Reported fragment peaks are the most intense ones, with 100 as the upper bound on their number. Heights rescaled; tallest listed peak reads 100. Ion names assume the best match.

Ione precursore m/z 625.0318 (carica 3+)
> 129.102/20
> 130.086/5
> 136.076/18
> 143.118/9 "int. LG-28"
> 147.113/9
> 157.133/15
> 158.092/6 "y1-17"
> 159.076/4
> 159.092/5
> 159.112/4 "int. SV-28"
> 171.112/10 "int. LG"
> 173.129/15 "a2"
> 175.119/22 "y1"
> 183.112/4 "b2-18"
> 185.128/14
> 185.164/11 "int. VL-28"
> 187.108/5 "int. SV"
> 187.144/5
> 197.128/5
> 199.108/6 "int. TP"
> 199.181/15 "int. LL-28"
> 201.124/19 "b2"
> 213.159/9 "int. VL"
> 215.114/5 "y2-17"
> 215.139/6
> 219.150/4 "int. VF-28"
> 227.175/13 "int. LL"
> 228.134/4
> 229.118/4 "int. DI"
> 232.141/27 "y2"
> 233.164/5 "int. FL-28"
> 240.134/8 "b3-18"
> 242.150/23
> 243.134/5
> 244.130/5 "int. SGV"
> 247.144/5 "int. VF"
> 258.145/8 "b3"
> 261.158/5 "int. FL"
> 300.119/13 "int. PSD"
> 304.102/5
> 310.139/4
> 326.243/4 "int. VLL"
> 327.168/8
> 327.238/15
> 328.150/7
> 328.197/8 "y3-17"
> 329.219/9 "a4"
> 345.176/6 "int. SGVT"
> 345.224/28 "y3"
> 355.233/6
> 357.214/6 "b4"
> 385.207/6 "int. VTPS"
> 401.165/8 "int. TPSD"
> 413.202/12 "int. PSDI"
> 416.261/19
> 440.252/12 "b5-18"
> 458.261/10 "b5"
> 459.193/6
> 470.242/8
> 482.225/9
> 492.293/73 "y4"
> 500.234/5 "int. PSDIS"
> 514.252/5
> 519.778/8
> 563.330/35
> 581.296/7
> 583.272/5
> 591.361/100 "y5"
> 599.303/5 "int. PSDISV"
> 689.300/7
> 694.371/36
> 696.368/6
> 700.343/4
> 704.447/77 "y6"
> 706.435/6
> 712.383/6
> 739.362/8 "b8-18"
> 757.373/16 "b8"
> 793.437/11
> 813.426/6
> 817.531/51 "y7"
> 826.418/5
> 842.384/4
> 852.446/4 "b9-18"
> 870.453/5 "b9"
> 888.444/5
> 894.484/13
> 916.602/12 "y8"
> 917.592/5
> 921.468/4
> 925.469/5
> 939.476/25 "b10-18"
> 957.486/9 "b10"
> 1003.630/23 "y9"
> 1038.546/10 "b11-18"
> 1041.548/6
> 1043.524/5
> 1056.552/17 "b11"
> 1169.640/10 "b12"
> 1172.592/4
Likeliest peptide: ISGVTPSDISVLLVFLGR
Confidence: 99%
Chemical formula: C86H145N21O25 | Theoretical neutral mass: 1872.0720 Da | Precursor mass error: +0.8 ppm | Share of listed intensity explained: 65% | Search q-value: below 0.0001 | From protein: tRNA uridine 5-carboxymethylaminomethyl modification enzyme MnmG (mnmG, A0ABY0UXG2) | Protein positions: 605-622 | Observed mass: 1872.074 Da | Stretches of unproven order: I1-S2, P6-D8

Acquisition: The analysed material came from Maribacter sp. MAR_2009_72. The study asks how particle-associated Maribacter strains degrade laminarin without a canonical polysaccharide utilization locus. Maribacter sp. MAR_2009_72 was grown on limiting casamino acids alone or with added laminarin, glucose or galactose, in triplicate cultures, and whole-cell proteomes were compared. The sample: strain: MAR_2009_72 (DSM 29384); material: cells; medium: HaHa_100V with 0.3 g/L casamino acids; treatment: galactose; dose: 2 g/L; time: harvest at OD600 0.25. Protease: trypsin. MS/MS on Q Exactive HF, fragmentation by HCD.